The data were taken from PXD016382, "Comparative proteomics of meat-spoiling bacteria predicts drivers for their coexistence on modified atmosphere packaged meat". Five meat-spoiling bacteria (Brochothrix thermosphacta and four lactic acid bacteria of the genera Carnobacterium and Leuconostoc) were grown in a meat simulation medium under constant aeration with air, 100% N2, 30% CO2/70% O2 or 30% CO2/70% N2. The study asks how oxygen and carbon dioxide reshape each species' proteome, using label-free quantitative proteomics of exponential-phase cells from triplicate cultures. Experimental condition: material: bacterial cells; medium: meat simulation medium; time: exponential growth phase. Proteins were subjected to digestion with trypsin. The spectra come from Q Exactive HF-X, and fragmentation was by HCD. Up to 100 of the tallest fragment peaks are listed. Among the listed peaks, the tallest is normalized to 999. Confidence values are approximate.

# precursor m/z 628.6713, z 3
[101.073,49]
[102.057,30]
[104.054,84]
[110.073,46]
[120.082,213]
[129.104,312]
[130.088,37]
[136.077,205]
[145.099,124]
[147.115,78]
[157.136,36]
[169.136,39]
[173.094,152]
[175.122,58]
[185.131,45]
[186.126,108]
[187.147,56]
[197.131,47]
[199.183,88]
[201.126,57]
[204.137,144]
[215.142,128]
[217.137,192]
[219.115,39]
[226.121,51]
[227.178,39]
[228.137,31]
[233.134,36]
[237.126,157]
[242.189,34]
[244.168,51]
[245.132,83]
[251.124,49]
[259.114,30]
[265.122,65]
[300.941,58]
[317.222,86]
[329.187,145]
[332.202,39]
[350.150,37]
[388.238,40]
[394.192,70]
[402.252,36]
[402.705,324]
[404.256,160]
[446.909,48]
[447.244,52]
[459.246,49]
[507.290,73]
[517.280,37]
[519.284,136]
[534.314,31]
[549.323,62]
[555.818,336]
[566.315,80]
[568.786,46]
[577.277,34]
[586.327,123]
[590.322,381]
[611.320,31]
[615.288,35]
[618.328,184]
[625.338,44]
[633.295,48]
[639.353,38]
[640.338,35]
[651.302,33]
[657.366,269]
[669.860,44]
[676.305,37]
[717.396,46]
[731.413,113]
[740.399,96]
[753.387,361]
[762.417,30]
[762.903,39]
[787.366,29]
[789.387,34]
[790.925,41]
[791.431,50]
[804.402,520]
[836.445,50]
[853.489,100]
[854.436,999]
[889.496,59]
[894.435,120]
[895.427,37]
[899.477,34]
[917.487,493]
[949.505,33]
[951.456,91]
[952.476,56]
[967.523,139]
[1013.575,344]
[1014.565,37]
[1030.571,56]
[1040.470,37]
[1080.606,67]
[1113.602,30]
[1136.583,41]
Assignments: [(854.44, "y_8"), (804.40, "b_7"), (917.49, "b_8"), (590.32, "y_6"), (753.39, "y_7"), (402.71, "b_7^2+"), (129.10, "y_1-H2O"), (657.37, "b_6"), (136.08, "Y immonium"), (404.26, "y_4"), (237.13, "internal-TY-CO"), (329.19, "b_6^2+"), (204.14, "y_2"), (967.52, "y_9"), (519.28, "y_5"), (215.14, "internal-LT"), (586.33, "b_5"), (186.13, "y_2-H2O"), (853.49, "b_8-CH4SO"), (740.40, "b_7-CH4SO"), (199.18, "internal-LI-CO"), (317.22, "y_3"), (104.05, "M immonium"), (566.32, "b_10^2+"), (147.12, "y_1"), (394.19, "b_7-NH3^2+"), (1080.61, "y_10"), (265.12, "internal-TY"), (889.50, "a_8"), (201.13, "internal-SL"), (1030.57, "b_9"), (187.15, "internal-LT-CO"), (459.25, "b_8^2+"), (197.13, "internal-LT-H2O"), (227.18, "internal-LI"), (639.35, "b_6-H2O"), (130.09, "y_1-NH3"), (640.34, "b_6-NH3"), (242.19, "b_2"), (899.48, "b_8-H2O"), (949.51, "y_9-H2O"), (1113.60, "b_10-H2O"), (102.06, "E immonium")]
Top candidate: KLTNEAM[+15.9949]LITYADSLGK
Confidence in the match: 99%
Also possible: nothing close
PTMs: oxidation on M7
Calculated monoisotopic mass: 1882.9710 Da
Precursor mass error: +11.2 ppm
Cleavages seen: 13 of 16
Order not fixed by the main ion series: K1-L2, T3-E5